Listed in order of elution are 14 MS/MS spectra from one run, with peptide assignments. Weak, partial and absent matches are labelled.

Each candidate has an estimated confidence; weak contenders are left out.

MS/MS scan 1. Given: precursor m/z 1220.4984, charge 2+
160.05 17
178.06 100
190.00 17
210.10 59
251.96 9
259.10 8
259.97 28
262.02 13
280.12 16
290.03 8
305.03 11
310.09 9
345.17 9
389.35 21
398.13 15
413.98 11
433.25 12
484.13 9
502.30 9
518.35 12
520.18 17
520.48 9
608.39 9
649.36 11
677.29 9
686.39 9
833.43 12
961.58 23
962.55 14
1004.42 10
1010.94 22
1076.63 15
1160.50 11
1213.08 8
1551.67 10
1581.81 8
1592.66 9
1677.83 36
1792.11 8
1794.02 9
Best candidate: (cam)-C(cam)SQSENPSEC(cam)QDKGEEELEK, 70% or something unlisted, 30%
Matched peaks:
160.05 17 ?
178.06 100 ?
190.00 17 ?
210.10 59 ?
251.96 9 ?
259.10 8 ?
259.97 28 ?
262.02 13 ?
280.12 16 ?
290.03 8 ?
305.03 11 ?
310.09 9 ?
345.17 9 ?
389.35 21 y3
398.13 15 ?
413.98 11 ?
433.25 12 b3
484.13 9 ?
502.30 9 b4-H2O
518.35 12 y4
520.18 17 b4
520.48 9 ?
608.39 9 ?
649.36 11 b5
677.29 9 ?
686.39 9 ?
833.43 12 y7
961.58 23 y8
962.55 14 y8 isotope
1004.42 10 y17++
1010.94 22 ?
1076.63 15 y9
1160.50 11 ?
1213.08 8 ?
1551.67 10 ?
1581.81 8 ?
1592.66 9 ?
1677.83 36 y14
1792.11 8 ?
1794.02 9 ?

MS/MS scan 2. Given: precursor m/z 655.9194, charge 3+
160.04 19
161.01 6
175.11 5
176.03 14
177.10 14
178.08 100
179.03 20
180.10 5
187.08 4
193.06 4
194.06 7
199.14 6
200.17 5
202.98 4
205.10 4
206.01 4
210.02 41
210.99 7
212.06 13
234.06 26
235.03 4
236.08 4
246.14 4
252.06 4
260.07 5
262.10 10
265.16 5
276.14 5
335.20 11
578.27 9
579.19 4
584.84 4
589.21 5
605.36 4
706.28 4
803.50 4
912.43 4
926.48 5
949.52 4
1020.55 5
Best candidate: (cam)-FSC(cam)HC(cam)YQGYQGADC(cam)R, 65% or FSC(cam)H(cam)C(cam)YQGYQGADC(cam)R, 5% or something unlisted, 30%
The doubt is over which residue is modified.
Matched peaks (first sequence):
160.04 19 ?
161.01 6 ?
175.11 5 y1
176.03 14 ?
177.10 14 ?
178.08 100 ?
179.03 20 ?
180.10 5 ?
187.08 4 ?
193.06 4 ?
194.06 7 ?
199.14 6 ?
200.17 5 ?
202.98 4 ?
205.10 4 b1
206.01 4 ?
210.02 41 ?
210.99 7 ?
212.06 13 ?
234.06 26 ?
235.03 4 ?
236.08 4 ?
246.14 4 ?
252.06 4 ?
260.07 5 ?
262.10 10 ?
265.16 5 ?
276.14 5 ?
335.20 11 y2
578.27 9 y5
579.19 4 y5 isotope
584.84 4 ?
589.21 5 b4
605.36 4 ?
706.28 4 y6
803.50 4 ?
912.43 4 b6
926.48 5 y8
949.52 4 ?
1020.55 5 ?

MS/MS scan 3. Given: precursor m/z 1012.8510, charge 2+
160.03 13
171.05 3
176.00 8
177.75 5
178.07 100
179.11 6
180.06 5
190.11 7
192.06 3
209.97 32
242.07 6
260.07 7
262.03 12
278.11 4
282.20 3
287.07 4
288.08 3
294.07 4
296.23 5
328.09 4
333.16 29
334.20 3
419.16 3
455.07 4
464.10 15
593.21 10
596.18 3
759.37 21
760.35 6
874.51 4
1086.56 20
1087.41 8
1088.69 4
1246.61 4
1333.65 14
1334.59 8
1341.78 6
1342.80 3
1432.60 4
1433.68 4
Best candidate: (cam)-C(cam)DMEVSC(cam)PDDYTC(cam)C(cam)R, 70% or something unlisted, 30%
Matched peaks:
160.03 13 ?
171.05 3 ?
176.00 8 ?
177.75 5 ?
178.07 100 ?
179.11 6 ?
180.06 5 ?
190.11 7 a1
192.06 3 ?
209.97 32 ?
242.07 6 ?
260.07 7 ?
262.03 12 ?
278.11 4 ?
282.20 3 ?
287.07 4 ?
288.08 3 ?
294.07 4 ?
296.23 5 ?
328.09 4 ?
333.16 29 b2
334.20 3 ?
419.16 3 ?
455.07 4 ?
464.10 15 b3
593.21 10 b4
596.18 3 y4
759.37 21 y5
760.35 6 y5 isotope
874.51 4 y6
1086.56 20 y8
1087.41 8 y8 isotope
1088.69 4 ?
1246.61 4 y9
1333.65 14 y10
1334.59 8 y10 isotope
1341.78 6 ?
1342.80 3 ?
1432.60 4 y11
1433.68 4 y11 isotope

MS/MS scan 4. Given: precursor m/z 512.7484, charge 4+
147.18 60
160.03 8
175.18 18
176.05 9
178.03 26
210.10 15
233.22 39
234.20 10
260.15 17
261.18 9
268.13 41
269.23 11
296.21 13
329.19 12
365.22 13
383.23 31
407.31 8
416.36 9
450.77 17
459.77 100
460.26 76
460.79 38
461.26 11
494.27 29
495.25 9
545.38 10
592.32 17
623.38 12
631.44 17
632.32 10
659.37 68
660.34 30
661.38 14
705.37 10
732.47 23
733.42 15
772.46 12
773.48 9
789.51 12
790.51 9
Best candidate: FIEGGDGH(cam)LFEDEEIKR, 30% or (cam)-FIEGGDGHLFEDEEIKR, 20% or FIE(cam)GGDGHLFEDEEIKR, 10% or FIEGGD(cam)GHLFEDEEIKR, 10% or something unlisted, 30%
The doubt is over which residue is modified.
Matched peaks (first sequence):
147.18 60 ?
160.03 8 ?
175.18 18 y1
176.05 9 ?
178.03 26 ?
210.10 15 ?
233.22 39 a2
234.20 10 ?
260.15 17 ?
261.18 9 ?
268.13 41 ?
269.23 11 ?
296.21 13 ?
329.19 12 ?
365.22 13 ?
383.23 31 ?
407.31 8 ?
416.36 9 y3
450.77 17 ?
459.77 100 y7++
460.26 76 ?
460.79 38 ?
461.26 11 ?
494.27 29 ?
495.25 9 ?
545.38 10 y4
592.32 17 ?
623.38 12 ?
631.44 17 ?
632.32 10 ?
659.37 68 ?
660.34 30 ?
661.38 14 ?
705.37 10 ?
732.47 23 ?
733.42 15 ?
772.46 12 ?
773.48 9 ?
789.51 12 y6
790.51 9 ?

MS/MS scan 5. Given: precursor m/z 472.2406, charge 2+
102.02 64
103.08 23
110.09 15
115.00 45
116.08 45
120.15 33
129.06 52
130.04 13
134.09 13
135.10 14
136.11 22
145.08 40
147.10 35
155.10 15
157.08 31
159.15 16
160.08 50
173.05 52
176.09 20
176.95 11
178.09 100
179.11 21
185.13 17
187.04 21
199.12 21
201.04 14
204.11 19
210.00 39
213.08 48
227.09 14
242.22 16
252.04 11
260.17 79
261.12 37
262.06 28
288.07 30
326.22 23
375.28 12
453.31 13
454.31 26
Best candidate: DPIEGLDGK, 50% or something unlisted, 50%
Matched peaks:
102.02 64 ?
103.08 23 ?
110.09 15 ?
115.00 45 ?
116.08 45 ?
120.15 33 ?
129.06 52 y1-H2O
130.04 13 ?
134.09 13 ?
135.10 14 ?
136.11 22 ?
145.08 40 ?
147.10 35 y1
155.10 15 ?
157.08 31 ?
159.15 16 ?
160.08 50 ?
173.05 52 ?
176.09 20 ?
176.95 11 ?
178.09 100 ?
179.11 21 ?
185.13 17 a2
187.04 21 ?
199.12 21 ?
201.04 14 ?
204.11 19 y2
210.00 39 ?
213.08 48 b2
227.09 14 ?
242.22 16 ?
252.04 11 ?
260.17 79 ?
261.12 37 ?
262.06 28 ?
288.07 30 ?
326.22 23 b3
375.28 12 ?
453.31 13 ?
454.31 26 ?

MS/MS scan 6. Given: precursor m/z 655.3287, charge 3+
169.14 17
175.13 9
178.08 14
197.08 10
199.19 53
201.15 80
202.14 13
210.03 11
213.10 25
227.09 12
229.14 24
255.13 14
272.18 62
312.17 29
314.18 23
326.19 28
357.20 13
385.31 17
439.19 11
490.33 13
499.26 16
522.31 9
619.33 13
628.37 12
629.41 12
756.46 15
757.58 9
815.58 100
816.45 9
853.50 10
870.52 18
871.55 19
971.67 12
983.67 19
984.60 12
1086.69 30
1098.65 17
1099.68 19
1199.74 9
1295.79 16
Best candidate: N(deam)LQPDTPVDINQENIPR, 90% or NLQ(deam)PDTPVDINQENIPR, 5%
The doubt is over which residue is modified.
Elemental formula: C83H134N24O31
Matched peaks (first sequence):
169.14 17 ?
175.13 9 y1
178.08 14 ?
197.08 10 ?
199.19 53 ?
201.15 80 a2
202.14 13 ?
210.03 11 ?
213.10 25 ?
227.09 12 ?
229.14 24 b2
255.13 14 y2-NH3
272.18 62 y2
312.17 29 ?
314.18 23 ?
326.19 28 ?
357.20 13 b3
385.31 17 y3
439.19 11 ?
490.33 13 ?
499.26 16 y4
522.31 9 ?
619.33 13 ?
628.37 12 y5
629.41 12 ?
756.46 15 y6
757.58 9 y6 isotope
815.58 100 ?
816.45 9 ?
853.50 10 y7-NH3
870.52 18 y7
871.55 19 ?
971.67 12 ?
983.67 19 y8
984.60 12 y8 isotope
1086.69 30 ?
1098.65 17 y9
1099.68 19 ?
1199.74 9 ?
1295.79 16 ?

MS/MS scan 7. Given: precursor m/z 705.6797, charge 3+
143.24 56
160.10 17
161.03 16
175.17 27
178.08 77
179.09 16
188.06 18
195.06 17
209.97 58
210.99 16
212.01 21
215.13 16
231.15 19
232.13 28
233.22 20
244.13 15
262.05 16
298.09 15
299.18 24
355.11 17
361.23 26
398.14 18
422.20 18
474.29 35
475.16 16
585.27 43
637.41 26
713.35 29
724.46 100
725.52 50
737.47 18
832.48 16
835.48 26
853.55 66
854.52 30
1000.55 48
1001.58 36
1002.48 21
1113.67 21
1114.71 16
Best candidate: (cam)-LQDKTETELFESYIEGR, 70% or something unlisted, 30%
Matched peaks:
143.24 56 a1
160.10 17 ?
161.03 16 ?
175.17 27 y1
178.08 77 ?
179.09 16 ?
188.06 18 ?
195.06 17 ?
209.97 58 ?
210.99 16 ?
212.01 21 ?
215.13 16 y2-NH3
231.15 19 ?
232.13 28 y2
233.22 20 ?
244.13 15 ?
262.05 16 ?
298.09 15 ?
299.18 24 b2
355.11 17 ?
361.23 26 y3
398.14 18 ?
422.20 18 ?
474.29 35 y4
475.16 16 ?
585.27 43 ?
637.41 26 y5
713.35 29 ?
724.46 100 y6
725.52 50 y6 isotope
737.47 18 ?
832.48 16 ?
835.48 26 y7-H2O
853.55 66 y7
854.52 30 y7 isotope
1000.55 48 y8
1001.58 36 y8 isotope
1002.48 21 ?
1113.67 21 y9
1114.71 16 y9 isotope

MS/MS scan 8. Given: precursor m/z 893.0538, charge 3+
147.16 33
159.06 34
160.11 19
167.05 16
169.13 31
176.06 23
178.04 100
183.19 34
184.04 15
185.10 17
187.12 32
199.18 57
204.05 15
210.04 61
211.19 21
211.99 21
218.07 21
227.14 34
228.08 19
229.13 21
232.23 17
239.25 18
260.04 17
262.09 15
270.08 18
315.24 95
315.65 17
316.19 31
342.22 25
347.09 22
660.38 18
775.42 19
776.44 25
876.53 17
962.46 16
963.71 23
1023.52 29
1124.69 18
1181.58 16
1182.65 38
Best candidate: DEMMPGEWDVC(cam)VTSYEMVIKEK isolated at M+1, 30% or something unlisted, 70%
Matched peaks:
147.16 33 y1
159.06 34 imm(W)
160.11 19 ?
167.05 16 ?
169.13 31 ?
176.06 23 ?
178.04 100 ?
183.19 34 ?
184.04 15 ?
185.10 17 ?
187.12 32 ?
199.18 57 ?
204.05 15 ?
210.04 61 ?
211.19 21 ?
211.99 21 ?
218.07 21 ?
227.14 34 b2-H2O
228.08 19 ?
229.13 21 ?
232.23 17 ?
239.25 18 ?
260.04 17 ?
262.09 15 ?
270.08 18 ?
315.24 95 ?
315.65 17 ?
316.19 31 ?
342.22 25 ?
347.09 22 ?
660.38 18 ?
775.42 19 ?
776.44 25 ?
876.53 17 y7
962.46 16 ?
963.71 23 ?
1023.52 29 ?
1124.69 18 ?
1181.58 16 ?
1182.65 38 ?

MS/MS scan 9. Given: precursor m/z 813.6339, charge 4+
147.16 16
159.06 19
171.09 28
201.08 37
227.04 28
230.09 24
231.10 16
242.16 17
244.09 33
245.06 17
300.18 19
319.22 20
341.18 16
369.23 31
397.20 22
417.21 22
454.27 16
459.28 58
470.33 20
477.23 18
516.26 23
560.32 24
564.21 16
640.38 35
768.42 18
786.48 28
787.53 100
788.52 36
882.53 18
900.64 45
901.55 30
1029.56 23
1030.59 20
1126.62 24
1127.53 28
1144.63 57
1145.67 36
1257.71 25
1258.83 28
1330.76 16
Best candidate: KDPEGLFLQDNIVAEFSVDENGHM(ox)C(cam)ATAK, 90%
Elemental formula: C139H215N37O49S2
Matched peaks:
147.16 16 y1
159.06 19 ?
171.09 28 b3++
201.08 37 ?
227.04 28 ?
230.09 24 ?
231.10 16 ?
242.16 17 ?
244.09 33 b2
245.06 17 ?
300.18 19 ?
319.22 20 y3
341.18 16 b3
369.23 31 ?
397.20 22 ?
417.21 22 ?
454.27 16 ?
459.28 58 ?
470.33 20 b4
477.23 18 ?
516.26 23 ?
560.32 24 ?
564.21 16 ?
640.38 35 b6
768.42 18 ?
786.48 28 ?
787.53 100 b7
788.52 36 b7 isotope
882.53 18 b8-H2O
900.64 45 b8
901.55 30 b8 isotope
1029.56 23 ?
1030.59 20 ?
1126.62 24 b10-NH3
1127.53 28 ?
1144.63 57 ?
1145.67 36 ?
1257.71 25 b11
1258.83 28 ?
1330.76 16 y12-H2O

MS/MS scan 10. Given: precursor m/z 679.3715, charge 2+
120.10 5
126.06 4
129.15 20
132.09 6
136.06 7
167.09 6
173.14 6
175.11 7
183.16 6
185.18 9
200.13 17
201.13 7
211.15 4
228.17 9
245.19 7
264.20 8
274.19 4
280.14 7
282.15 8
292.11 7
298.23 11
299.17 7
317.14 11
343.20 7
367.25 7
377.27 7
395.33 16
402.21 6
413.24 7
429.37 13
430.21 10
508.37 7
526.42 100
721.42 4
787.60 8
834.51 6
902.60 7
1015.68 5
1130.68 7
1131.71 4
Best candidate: NLDLDSIIAEVR, 85% or something unlisted, 15%
Elemental formula: C58H100N16O21
Matched peaks:
120.10 5 ?
126.06 4 ?
129.15 20 ?
132.09 6 ?
136.06 7 ?
167.09 6 ?
173.14 6 ?
175.11 7 y1
183.16 6 ?
185.18 9 ?
200.13 17 a2
201.13 7 ?
211.15 4 b2-NH3
228.17 9 b2
245.19 7 ?
264.20 8 ?
274.19 4 y2
280.14 7 ?
282.15 8 ?
292.11 7 ?
298.23 11 ?
299.17 7 ?
317.14 11 ?
343.20 7 b3
367.25 7 ?
377.27 7 ?
395.33 16 ?
402.21 6 ?
413.24 7 ?
429.37 13 ?
430.21 10 ?
508.37 7 y9++
526.42 100 ?
721.42 4 ?
787.60 8 y7
834.51 6 ?
902.60 7 y8
1015.68 5 y9
1130.68 7 y10
1131.71 4 y10 isotope

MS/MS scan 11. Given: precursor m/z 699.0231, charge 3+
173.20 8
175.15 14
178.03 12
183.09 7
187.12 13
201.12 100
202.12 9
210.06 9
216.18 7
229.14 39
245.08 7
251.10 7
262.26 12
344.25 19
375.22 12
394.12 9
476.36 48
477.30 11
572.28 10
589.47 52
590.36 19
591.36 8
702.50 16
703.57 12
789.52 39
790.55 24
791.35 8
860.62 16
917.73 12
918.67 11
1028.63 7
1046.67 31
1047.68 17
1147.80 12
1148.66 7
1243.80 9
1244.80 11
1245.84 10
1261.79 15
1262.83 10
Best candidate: DLLDDYVNTQ(deam)GASLLTLSR, 75% or DLLDDYVN(deam)TQGASLLTLSR, 20%
The doubt is over which residue is modified.
Matched peaks (first sequence):
173.20 8 ?
175.15 14 y1
178.03 12 ?
183.09 7 ?
187.12 13 ?
201.12 100 a2
202.12 9 ?
210.06 9 ?
216.18 7 ?
229.14 39 b2
245.08 7 y2-NH3
251.10 7 ?
262.26 12 y2
344.25 19 ?
375.22 12 y3
394.12 9 ?
476.36 48 y4
477.30 11 y4 isotope
572.28 10 b5
589.47 52 y5
590.36 19 y5 isotope
591.36 8 ?
702.50 16 y6
703.57 12 ?
789.52 39 y7
790.55 24 y7 isotope
791.35 8 ?
860.62 16 y8
917.73 12 b17++ or y9
918.67 11 ?
1028.63 7 y10-H2O
1046.67 31 y10
1047.68 17 y10 isotope
1147.80 12 y11
1148.66 7 y11 isotope
1243.80 9 ?
1244.80 11 ?
1245.84 10 ?
1261.79 15 y12
1262.83 10 y12 isotope

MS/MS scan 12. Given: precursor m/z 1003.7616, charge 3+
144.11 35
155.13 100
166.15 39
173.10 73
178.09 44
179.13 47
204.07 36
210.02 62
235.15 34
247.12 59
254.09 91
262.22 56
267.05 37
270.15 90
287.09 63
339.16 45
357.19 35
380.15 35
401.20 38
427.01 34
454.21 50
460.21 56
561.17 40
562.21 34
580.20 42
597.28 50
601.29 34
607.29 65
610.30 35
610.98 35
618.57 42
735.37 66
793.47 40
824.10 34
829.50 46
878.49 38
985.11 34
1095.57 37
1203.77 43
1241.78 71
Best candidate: ESQ(deam)VSVEEEAVGGSC(cam)SAAQPATSEDAQER, 15% or ESQVSVEEEAVGGSC(cam)SAAQ(deam)PATSEDAQER, 15% or ESQVSVEEEAVGGSC(cam)SAAQPATSEDAQER isolated at M+1, 10% or something unlisted, 60%
The extra dalton could be deamidation or an isotope peak.
Matched peaks (first sequence): none

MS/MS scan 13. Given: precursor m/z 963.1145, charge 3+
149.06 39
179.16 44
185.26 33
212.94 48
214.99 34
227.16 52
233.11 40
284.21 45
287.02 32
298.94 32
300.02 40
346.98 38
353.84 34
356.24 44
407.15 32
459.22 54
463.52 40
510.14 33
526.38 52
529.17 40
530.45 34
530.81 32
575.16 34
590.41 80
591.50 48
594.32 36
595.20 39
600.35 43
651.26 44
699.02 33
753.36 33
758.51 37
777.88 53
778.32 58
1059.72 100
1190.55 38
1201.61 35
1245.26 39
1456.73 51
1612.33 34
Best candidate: LLNNWDVC(cam)ADMVGTFTDTEDPAKFK, 35% or something unlisted, 65%
Matched peaks:
149.06 39 ?
179.16 44 ?
185.26 33 ?
212.94 48 ?
214.99 34 ?
227.16 52 b2
233.11 40 ?
284.21 45 ?
287.02 32 ?
298.94 32 ?
300.02 40 ?
346.98 38 ?
353.84 34 ?
356.24 44 ?
407.15 32 ?
459.22 54 ?
463.52 40 ?
510.14 33 ?
526.38 52 ?
529.17 40 ?
530.45 34 ?
530.81 32 ?
575.16 34 ?
590.41 80 y5
591.50 48 ?
594.32 36 ?
595.20 39 ?
600.35 43 ?
651.26 44 ?
699.02 33 ?
753.36 33 ?
758.51 37 ?
777.88 53 ?
778.32 58 y14++
1059.72 100 ?
1190.55 38 ?
1201.61 35 b10
1245.26 39 ?
1456.73 51 y13
1612.33 34 ?

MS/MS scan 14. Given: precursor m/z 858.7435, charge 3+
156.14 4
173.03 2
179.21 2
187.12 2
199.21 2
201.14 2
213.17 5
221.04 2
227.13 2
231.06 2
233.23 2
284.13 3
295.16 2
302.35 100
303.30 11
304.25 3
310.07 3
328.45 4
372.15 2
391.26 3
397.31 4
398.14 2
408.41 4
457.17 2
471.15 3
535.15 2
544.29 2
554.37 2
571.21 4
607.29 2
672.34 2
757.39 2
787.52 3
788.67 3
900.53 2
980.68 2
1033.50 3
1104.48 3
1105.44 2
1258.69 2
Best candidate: LSGGGAC(cam)APESRDINMAATPNNTLR isolated at M+1, 35% or VVTLQESRVHYM(ox)NTSQQSC(cam)YK, 10% or something unlisted, 55%
Another sequence also explains some of the peaks.
Matched peaks (first sequence):
156.14 4 ?
173.03 2 ?
179.21 2 ?
187.12 2 ?
199.21 2 ?
201.14 2 b2
213.17 5 ?
221.04 2 ?
227.13 2 ?
231.06 2 ?
233.23 2 ?
284.13 3 ?
295.16 2 ?
302.35 100 b7++
303.30 11 ?
304.25 3 ?
310.07 3 ?
328.45 4 ?
372.15 2 b5
391.26 3 ?
397.31 4 ?
398.14 2 ?
408.41 4 y7++
457.17 2 ?
471.15 3 ?
535.15 2 ?
544.29 2 ?
554.37 2 ?
571.21 4 ?
607.29 2 ?
672.34 2 ?
757.39 2 ?
787.52 3 ?
788.67 3 ?
900.53 2 b10
980.68 2 ?
1033.50 3 ?
1104.48 3 ?
1105.44 2 ?
1258.69 2 b13

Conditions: Protease: trypsin. The peptide ions were fragmented by HCD. The fragment scans are low resolution (about ±0.5 m/z).